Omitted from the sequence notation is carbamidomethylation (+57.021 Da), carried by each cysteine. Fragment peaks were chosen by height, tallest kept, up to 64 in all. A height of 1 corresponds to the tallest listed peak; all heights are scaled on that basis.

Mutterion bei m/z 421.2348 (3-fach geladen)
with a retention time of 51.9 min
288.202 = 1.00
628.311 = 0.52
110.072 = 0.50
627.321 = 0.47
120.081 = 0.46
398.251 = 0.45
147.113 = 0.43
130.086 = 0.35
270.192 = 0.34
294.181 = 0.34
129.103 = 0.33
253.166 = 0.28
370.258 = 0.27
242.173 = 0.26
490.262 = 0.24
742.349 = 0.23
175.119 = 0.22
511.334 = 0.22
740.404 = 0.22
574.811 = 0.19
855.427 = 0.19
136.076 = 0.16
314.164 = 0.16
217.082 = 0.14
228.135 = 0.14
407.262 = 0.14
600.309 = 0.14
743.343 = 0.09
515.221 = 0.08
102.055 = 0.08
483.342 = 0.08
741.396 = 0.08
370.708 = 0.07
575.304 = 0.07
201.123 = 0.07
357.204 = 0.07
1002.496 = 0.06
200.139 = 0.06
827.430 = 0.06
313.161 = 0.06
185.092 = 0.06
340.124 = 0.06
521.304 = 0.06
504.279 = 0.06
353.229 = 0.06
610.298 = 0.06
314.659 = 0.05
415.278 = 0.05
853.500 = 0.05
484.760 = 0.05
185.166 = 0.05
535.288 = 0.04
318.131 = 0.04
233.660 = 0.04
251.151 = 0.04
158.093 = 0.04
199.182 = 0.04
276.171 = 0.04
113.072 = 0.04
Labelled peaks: 147.11 is y1, 294.18 is y2, 407.26 is y3, 521.30 is y4, 574.81 is y9++, 228.14 is b2, 628.31 is b5, 314.66 is b5++, 741.40 is b6, 855.43 is b7, 484.76 is b8++, 129.10 is y1-H2O, 130.09 is y1-NH3, 276.17 is y2-H2O, 504.28 is y4-NH3, 610.30 is b5-H2O, 200.14 is a2, 600.31 is a5, 515.22 is NRDE internal, 102.06 is Imm-E, 120.08 is Imm-F
Best match: LNRDELNLFK (99%)
Mods: none; Error: -0.1 ppm; Intensity explained: 37%; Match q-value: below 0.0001; From protein: Aminoacyltransferase FemA (IGS65_004445, A0AAX1K4X7); Position in protein: 190-199; Observed mass: 1260.683 Da
Likely co-fragmented peptide: IRQITTDLLHSDLR, 4+, precursor 420.99. Ions: 175.12 is y1, 270.19 is b2, 288.20 is y2, 398.25 is b3, 490.26 is y4, 511.33 is b4, 627.32 is y5, 740.40 is y6

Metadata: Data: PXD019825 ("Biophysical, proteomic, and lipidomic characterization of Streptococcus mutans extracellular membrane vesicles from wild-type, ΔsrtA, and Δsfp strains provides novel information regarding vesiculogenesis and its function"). organism=Streptococcus mutans serotype C. The sample: material: cytoplasmic membrane; medium: Terleckyj defined medium; genotype: srtA deletion. The peptides result from digestion with trypsin. The mass spectrometer was Q Exactive HF.